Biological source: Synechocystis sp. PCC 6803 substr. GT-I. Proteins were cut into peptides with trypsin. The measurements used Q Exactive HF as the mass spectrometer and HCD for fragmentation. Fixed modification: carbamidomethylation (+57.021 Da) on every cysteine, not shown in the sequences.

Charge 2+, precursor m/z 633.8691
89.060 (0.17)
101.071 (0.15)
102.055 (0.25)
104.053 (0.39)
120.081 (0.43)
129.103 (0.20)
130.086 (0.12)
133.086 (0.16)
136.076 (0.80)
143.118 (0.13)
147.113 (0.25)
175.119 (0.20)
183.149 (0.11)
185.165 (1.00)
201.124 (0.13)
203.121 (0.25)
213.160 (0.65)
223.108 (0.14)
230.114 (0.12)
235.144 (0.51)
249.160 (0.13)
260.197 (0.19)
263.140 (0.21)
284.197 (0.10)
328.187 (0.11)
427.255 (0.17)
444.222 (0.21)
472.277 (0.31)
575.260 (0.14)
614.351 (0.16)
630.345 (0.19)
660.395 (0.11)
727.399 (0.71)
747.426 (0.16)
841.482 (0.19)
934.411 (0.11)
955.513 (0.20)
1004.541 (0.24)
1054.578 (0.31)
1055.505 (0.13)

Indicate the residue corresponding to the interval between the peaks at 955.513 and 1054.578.
A gap of 99.065 fits valine (V), residue mass 99.068.

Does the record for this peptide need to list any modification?
Negative.

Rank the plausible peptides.
LVVDLPSAPEVK
Confidence: very strong

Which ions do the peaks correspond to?
* 102.055 = imm. E
* 129.103 = y1-H2O
* 130.086 = y1-NH3
* 147.113 = y1
* 185.165 = a2
* 213.160 = b2
* 328.187 = internal VDL
* 427.255 = b4
* 472.277 = y4
* 630.345 = y6
* 727.399 = y7
* 955.513 = y9
* 1054.578 = y10

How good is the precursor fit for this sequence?
We calculate m/z 633.8688, so the error is +0.4 ppm.

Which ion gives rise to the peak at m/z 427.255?
The peak at m/z 427.255 is assigned to b4, which represents the first 4 residues (LVVD), charge 1+.

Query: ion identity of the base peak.
The signal at m/z 185.165 corresponds to a2, namely the first 2 residues (LV), charge 1+, minus CO.